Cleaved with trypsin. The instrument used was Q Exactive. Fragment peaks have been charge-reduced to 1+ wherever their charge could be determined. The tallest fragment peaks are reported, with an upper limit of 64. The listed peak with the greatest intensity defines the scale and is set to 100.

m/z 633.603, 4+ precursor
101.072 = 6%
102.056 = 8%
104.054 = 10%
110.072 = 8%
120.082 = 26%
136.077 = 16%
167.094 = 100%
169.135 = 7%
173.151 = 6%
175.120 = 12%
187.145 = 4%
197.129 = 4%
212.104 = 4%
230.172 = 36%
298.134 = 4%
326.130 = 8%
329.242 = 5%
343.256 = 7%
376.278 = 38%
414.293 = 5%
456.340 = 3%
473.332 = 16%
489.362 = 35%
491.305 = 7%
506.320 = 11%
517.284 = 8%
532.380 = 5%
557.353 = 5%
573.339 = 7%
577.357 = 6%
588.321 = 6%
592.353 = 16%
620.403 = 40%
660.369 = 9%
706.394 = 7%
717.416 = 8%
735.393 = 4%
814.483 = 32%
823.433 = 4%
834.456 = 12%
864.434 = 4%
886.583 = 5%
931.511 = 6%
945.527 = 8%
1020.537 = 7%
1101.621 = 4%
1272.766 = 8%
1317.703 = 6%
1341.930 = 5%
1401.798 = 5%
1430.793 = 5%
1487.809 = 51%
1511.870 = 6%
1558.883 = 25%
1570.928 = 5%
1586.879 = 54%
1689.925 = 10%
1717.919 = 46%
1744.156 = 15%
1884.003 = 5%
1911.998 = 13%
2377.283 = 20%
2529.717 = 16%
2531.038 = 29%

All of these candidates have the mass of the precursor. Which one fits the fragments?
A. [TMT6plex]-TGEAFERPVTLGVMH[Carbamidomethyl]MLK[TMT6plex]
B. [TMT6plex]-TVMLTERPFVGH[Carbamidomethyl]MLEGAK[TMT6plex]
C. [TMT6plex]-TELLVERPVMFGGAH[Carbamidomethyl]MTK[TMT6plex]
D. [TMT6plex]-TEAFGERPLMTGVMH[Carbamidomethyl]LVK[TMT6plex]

Best fit: A
The number of matched b and y ions is 18 for A, 1 for B, 2 for C and 5 for D.

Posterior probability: 90%
Assignments: 102.056 = imm(E) | 104.054 = imm(M) | 110.072 = imm(H) | 120.082 = imm(F) | 169.135 = PV-CO internal | 197.129 = PV internal | 230.172 = tag ion | 298.134 = MH[Carbamidomethyl]-CO internal | 326.130 = MH[Carbamidomethyl] internal | 376.278 = y1 | 489.362 = y2 | 517.284 = b3 | 588.321 = b4 | 620.403 = y3 | 735.393 = b5 | 814.483 = y4 | 864.434 = b6 | 945.527 = y5 | 1020.537 = b7 | 1101.621 = y7 | 1317.703 = b10 | 1430.793 = b11 | 1487.809 = b12 | 1511.870 = y11 | 1558.883 = a13 | 1586.879 = b13 | 1689.925 = a14 | 1717.919 = b14 | 1884.003 = a15 | 1911.998 = b15